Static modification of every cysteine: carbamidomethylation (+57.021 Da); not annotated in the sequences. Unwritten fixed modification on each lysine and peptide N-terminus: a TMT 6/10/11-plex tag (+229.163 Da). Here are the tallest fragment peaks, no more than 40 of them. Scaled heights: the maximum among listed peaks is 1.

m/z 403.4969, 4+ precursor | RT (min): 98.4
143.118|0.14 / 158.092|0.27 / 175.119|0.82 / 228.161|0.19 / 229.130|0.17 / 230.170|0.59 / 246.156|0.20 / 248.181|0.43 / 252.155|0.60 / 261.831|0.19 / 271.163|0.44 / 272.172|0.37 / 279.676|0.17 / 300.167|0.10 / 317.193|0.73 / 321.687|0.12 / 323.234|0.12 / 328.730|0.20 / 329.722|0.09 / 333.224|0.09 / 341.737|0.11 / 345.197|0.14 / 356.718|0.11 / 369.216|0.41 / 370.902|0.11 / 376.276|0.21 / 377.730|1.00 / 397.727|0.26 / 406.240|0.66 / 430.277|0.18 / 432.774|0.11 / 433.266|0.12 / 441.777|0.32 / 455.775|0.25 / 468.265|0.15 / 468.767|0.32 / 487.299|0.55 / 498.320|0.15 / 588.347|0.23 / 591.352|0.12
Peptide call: RRPN(+0.98)GVITGLAAR
Reliability: 0.95
Modifications: deamidation on N4; Chemical formula: C66[13C]4H124N23[15N]O19; Theoretical neutral mass: 1609.9579 Da; Mass error: +0.4 ppm; Explained intensity: 66%; Cleavages seen: 9 of 12; Source protein: UAP56-interacting factor (FYTTD1, Q96QD9); Protein positions: 96-108; Organism: Homo sapiens; Order taken from the database: R1-N4
Fragment assignments: 175.12 = y1, 246.16 = y2, 317.19 = y3, 430.28 = y4, 487.30 = y5, 588.35 = y6, 377.73 = b4++, 252.16 = b4+++, 406.24 = b5++, 271.16 = b5+++, 455.78 = b6++, 591.35 = b9++, 158.09 = y1-NH3, 229.13 = y2-NH3, 300.17 = y3-NH3, 369.22 = b4-NH3++, 397.73 = b5-NH3++, 230.17 = tag ion

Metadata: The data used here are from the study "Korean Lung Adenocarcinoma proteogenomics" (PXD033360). Source species: Homo sapiens. The sample: material: lung tissue; clinical group: never-smoker lung adenocarcinoma without EGFR or ALK alteration; extract: tryptic peptides, high-pH reversed-phase fraction, global proteome; fraction: 18. Enzyme: trypsin. The measurements used Q Exactive as the mass spectrometer and HCD for fragmentation.